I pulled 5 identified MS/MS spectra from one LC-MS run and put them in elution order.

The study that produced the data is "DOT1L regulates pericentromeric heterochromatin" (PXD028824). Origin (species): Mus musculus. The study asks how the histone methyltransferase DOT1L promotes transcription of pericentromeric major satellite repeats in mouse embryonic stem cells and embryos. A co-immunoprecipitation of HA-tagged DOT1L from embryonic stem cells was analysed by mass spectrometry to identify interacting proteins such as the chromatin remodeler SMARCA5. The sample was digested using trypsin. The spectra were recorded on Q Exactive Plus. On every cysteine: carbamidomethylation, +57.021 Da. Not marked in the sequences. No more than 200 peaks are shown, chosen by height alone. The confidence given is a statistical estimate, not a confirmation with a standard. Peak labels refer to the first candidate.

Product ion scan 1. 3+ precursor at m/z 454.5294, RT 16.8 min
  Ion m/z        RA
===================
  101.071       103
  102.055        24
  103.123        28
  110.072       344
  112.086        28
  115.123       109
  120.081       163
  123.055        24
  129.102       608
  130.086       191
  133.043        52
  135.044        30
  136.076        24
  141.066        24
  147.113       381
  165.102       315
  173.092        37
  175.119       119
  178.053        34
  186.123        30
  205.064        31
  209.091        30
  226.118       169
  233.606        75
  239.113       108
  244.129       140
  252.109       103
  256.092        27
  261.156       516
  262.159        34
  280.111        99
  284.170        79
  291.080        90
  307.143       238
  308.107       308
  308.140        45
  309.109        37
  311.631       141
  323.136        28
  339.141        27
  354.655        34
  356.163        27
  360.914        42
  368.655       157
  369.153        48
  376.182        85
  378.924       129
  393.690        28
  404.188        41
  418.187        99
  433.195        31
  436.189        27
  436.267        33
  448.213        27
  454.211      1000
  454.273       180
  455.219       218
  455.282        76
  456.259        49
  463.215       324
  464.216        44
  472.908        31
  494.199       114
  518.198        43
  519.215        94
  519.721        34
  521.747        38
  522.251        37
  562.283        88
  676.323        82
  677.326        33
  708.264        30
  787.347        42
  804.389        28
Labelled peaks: 147.11 y1, 261.16 y2, 376.18 y3, 463.22 y4, 562.28 y5, 676.32 y6, 804.39 y7, 521.75 y9(2+), 205.06 b2, 129.10 y1-H2O, 130.09 y1-NH3, 244.13 y2-NH3, 393.69 y7-H2O(2+), 141.07 b2-CH4SO, 256.09 b3-CH4SO, 494.20 b5-CH4SO, 433.20 precursor-CH4SO(3+), 101.07 immonium Q, 110.07 immonium H, 262.16 y2 M+1, 464.22 y4 M+1, 522.25 y9(2+) M+1, 677.33 y6 M+1
Candidate sequences:
* M(+15.99)GDTHQNVSDNK (confidence 0.99)

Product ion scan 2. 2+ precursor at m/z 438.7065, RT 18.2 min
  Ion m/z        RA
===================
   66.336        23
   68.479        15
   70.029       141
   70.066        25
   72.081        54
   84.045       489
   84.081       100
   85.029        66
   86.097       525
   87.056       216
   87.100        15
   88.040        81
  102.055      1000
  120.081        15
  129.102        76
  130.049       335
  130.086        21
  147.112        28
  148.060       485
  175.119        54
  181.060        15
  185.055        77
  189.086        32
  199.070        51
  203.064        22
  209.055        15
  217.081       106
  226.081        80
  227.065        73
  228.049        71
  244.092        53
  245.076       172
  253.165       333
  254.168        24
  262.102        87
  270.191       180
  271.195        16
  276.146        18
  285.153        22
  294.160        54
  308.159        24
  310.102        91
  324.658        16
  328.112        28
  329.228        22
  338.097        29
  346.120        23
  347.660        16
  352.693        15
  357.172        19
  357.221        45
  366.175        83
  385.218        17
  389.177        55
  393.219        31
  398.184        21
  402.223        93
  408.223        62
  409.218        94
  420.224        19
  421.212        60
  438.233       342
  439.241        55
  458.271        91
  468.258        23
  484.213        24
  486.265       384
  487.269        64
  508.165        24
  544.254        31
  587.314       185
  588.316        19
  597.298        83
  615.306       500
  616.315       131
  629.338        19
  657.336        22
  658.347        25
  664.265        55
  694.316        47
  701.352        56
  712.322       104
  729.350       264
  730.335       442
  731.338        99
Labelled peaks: 148.06 y1, 262.10 y2, 270.19 b2, 357.22 b3, 486.27 b4, 615.31 b5, 308.16 b5(2+), 729.35 b6, 130.05 y1-H2O, 244.09 y2-H2O, 245.08 y2-NH3, 253.17 b2-NH3, 468.26 b4-H2O, 597.30 b5-H2O, 712.32 b6-NH3, 329.23 a3, 458.27 a4, 587.31 a5, 701.35 a6, 189.09 int. SE-CO, 199.07 int. SE-H2O, 217.08 int. SE, 84.05 immonium E-H2O, 86.10 immonium L/I, 87.06 immonium N, 102.06 immonium E, 87.10 immonium L/I M+1, 254.17 b2-NH3 M+1, 271.20 b2 M+1, 487.27 b4 M+1, 588.32 a5 M+1, 616.32 b5 M+1
Candidate sequences:
* LRSEENE (confidence 0.99)

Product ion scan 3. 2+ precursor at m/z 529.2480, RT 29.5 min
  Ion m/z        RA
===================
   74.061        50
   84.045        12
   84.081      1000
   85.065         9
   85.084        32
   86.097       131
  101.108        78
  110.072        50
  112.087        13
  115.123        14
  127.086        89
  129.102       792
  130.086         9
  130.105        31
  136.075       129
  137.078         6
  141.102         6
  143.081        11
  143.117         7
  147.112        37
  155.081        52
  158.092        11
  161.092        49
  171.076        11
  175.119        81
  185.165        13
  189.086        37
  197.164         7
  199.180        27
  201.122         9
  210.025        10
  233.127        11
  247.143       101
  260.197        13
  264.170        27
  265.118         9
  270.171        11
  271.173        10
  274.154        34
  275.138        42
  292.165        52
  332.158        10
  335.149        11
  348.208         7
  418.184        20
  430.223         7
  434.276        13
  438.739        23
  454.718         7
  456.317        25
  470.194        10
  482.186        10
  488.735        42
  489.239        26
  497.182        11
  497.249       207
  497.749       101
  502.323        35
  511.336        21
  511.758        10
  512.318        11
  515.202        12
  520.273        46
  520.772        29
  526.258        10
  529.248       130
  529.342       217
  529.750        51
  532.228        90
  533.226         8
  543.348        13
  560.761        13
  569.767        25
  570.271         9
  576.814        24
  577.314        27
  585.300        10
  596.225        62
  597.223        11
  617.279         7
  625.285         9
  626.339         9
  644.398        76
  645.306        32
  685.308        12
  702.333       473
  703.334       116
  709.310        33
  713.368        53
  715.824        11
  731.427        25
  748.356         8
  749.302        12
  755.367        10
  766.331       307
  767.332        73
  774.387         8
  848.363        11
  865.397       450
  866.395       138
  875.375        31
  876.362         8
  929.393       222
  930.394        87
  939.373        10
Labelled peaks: 175.12 y1, 335.15 y2, 482.19 y3, 596.23 y4, 709.31 y5, 766.33 y6, 929.39 y7, 292.17 b2, 158.09 y1-NH3, 418.18 y3-CH4SO, 532.23 y4-CH4SO, 702.33 y6-CH4SO, 749.30 y6-NH3, 865.40 y7-CH4SO, 274.15 b2-H2O, 275.14 b2-NH3, 332.16 b3-NH3, 101.11 a1, 264.17 a2, 497.25 precursor-CH4SO(2+), 529.25 precursor(2+), 84.08 immonium K-NH3, 86.10 immonium L/I, 112.09 immonium R-NH3, 136.08 immonium Y, 85.08 immonium K-NH3 M+1, 137.08 immonium Y M+1, 497.75 precursor-CH4SO(2+) M+1, 529.75 precursor(2+) M+1, 597.22 y4 M+1, 703.33 y6-CH4SO M+1, 767.33 y6 M+1, 866.40 y7-CH4SO M+1, 930.39 y7 M+1
Candidate sequences:
* KYGLNM(+15.99)CR (confidence 0.99)

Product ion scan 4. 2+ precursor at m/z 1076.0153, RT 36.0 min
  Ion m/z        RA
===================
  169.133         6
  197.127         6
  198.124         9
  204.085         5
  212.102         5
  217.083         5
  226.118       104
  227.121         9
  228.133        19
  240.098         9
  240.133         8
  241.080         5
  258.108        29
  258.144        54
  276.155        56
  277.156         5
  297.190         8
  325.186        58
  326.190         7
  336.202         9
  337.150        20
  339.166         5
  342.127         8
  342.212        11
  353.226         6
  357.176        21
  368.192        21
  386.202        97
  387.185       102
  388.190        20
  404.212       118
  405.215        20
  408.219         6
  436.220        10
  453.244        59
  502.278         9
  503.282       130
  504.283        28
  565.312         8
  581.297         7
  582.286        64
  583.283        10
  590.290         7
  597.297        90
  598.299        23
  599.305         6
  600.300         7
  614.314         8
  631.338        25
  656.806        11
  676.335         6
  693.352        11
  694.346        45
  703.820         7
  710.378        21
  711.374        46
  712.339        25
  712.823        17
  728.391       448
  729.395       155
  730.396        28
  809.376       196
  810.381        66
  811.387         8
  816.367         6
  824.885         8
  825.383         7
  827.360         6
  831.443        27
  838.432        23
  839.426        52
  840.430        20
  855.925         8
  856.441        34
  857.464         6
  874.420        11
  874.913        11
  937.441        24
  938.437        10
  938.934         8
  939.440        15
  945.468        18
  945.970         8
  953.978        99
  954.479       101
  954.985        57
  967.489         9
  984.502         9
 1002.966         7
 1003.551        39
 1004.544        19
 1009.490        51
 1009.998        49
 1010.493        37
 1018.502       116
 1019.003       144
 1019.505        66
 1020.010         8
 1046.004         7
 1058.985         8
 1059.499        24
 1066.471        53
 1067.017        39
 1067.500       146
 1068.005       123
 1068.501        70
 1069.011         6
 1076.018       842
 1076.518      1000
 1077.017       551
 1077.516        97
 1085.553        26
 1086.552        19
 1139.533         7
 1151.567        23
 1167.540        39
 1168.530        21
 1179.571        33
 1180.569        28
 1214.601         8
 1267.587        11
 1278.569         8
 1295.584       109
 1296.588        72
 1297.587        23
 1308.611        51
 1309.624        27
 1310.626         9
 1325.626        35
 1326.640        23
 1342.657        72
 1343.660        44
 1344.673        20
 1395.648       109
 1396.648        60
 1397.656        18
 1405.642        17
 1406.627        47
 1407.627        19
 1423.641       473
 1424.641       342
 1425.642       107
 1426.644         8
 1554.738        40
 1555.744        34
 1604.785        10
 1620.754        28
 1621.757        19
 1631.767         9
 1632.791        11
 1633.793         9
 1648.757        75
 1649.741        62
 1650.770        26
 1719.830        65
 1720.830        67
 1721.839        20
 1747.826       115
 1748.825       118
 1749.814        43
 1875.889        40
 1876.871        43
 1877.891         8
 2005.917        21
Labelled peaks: 276.16 y2, 404.21 y3, 503.28 y4, 631.34 y5, 728.39 y6, 856.44 y7, 984.50 y8, 1085.55 y9, 1214.60 y10, 1342.66 y11, 1554.74 y13, 855.93 y14(2+), 953.98 y16(2+), 1018.50 y17(2+), 342.13 b3, 597.30 b5, 694.35 b6, 809.38 b7, 937.44 b8, 1066.47 b9, 1167.54 b10, 1295.58 b11, 1423.64 b12, 1648.76 b14, 824.89 b14(2+), 1747.83 b15, 874.42 b15(2+), 1875.89 b16, 1002.97 b17(2+), 258.14 y2-H2O, 386.20 y3-H2O, 387.19 y3-NH3, 614.31 y5-NH3, 710.38 y6-H2O, 711.37 y6-NH3, 838.43 y7-H2O, 839.43 y7-NH3, 967.49 y8-NH3, 1325.63 y11-NH3, 945.47 y16-NH3(2+), 1009.49 y17-H2O(2+), 676.34 b6-H2O, 1278.57 b11-NH3, 1405.64 b12-H2O, 1406.63 b12-NH3, 703.82 b12-NH3(2+), 816.37 b14-NH3(2+), 217.08 a2, 1139.53 a10, 1267.59 a11, 1395.65 a12, 1620.75 a14, 1719.83 a15, 1067.02 precursor-H2O(2+), 1067.50 precursor-NH3(2+), 1076.02 precursor(2+), 169.13 int. PV-CO, 197.13 int. PV, 198.12 int. QP-CO, 226.12 int. QP, 228.13 int. QV, 240.10 int. QE-H2O, 258.11 int. QE, 325.19 int. PQV, 339.17 int. VQE-H2O, 353.23 int. PVR, 357.18 int. VQE, 453.24 int. QPQV, 565.31 int. PVRPD, 582.29 int. PQVQE, 227.12 int. QP M+1, 277.16 y2 M+1, 326.19 int. PQV M+1, 388.19 y3-NH3 M+1, 405.22 y3 M+1, 504.28 y4 M+1, 598.30 b5 M+1, 599.31 b5 M+2, 729.40 y6 M+1, 730.40 y6 M+2, 810.38 b7 M+1, 811.39 b7 M+2, 825.38 b14(2+) M+1, 840.43 y7-NH3 M+1, 938.44 b8 M+1, 945.97 y16-NH3(2+) M+1, 954.48 y16(2+) M+1, 954.99 y16(2+) M+2, 1010.00 y17-H2O(2+) M+1, 1010.49 y17-H2O(2+) M+2, 1019.00 y17(2+) M+1, 1019.51 y17(2+) M+2, 1020.01 y17(2+) M+3, 1068.01 precursor-NH3(2+) M+1, 1068.50 precursor-NH3(2+) M+2, 1069.01 precursor-NH3(2+) M+3, 1076.52 precursor(2+) M+1, 1077.02 precursor(2+) M+2, 1077.52 precursor(2+) M+3, 1086.55 y9 M+1, 1296.59 b11 M+1, 1297.59 b11 M+2, 1326.64 y11-NH3 M+1, 1343.66 y11 M+1, 1344.67 y11 M+2, 1396.65 a12 M+1, 1397.66 a12 M+2, 1407.63 b12-NH3 M+1, 1424.64 b12 M+1, 1425.64 b12 M+2, 1426.64 b12 M+3, 1555.74 y13 M+1, 1621.76 a14 M+1, 1720.83 a15 M+1, 1721.84 a15 M+2, 1748.83 b15 M+1, 1749.81 b15 M+2
Candidate sequences:
* DEPVRPDQETQQPQVQEK (confidence 0.99)

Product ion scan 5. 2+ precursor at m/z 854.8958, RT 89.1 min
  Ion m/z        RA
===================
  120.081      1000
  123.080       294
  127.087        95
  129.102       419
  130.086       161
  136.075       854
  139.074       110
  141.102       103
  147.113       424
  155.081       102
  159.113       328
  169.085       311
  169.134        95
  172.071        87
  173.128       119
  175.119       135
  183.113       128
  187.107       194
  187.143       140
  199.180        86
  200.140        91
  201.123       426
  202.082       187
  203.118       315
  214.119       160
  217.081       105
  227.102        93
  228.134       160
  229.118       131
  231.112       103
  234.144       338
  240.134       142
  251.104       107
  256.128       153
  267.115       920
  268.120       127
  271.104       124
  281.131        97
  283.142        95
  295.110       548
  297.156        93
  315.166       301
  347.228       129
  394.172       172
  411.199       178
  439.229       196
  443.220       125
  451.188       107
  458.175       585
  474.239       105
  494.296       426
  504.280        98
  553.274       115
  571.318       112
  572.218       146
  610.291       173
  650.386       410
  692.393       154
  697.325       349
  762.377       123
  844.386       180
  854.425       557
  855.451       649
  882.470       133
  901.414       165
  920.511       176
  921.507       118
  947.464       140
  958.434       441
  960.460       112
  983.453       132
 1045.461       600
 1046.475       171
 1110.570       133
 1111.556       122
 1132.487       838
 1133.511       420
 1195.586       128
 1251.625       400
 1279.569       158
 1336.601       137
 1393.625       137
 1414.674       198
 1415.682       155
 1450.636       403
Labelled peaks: 147.11 y1, 234.14 y2, 347.23 y3, 494.30 y4, 650.39 y6, 1251.63 y12, 1414.67 y13, 295.11 b2, 458.18 b3, 129.10 y1-H2O, 130.09 y1-NH3, 231.11 b2-CH4SO, 267.12 a2, 120.08 immonium F, 136.08 immonium Y, 268.12 a2 M+1, 1415.68 y13 M+1
Candidate sequences:
* M(+15.99)FYGNSDDIGVFLSK (confidence 0.95)
Probably co-isolated: GSLGGGFSSGGFSGGSFSR (2+, m/z 854.39): 175.12 y1, 315.17 b4, 553.27 y5, 610.29 y6, 697.33 y7, 901.41 y9, 958.43 y10, 1045.46 y11, 1279.57 y13, 1450.64 y16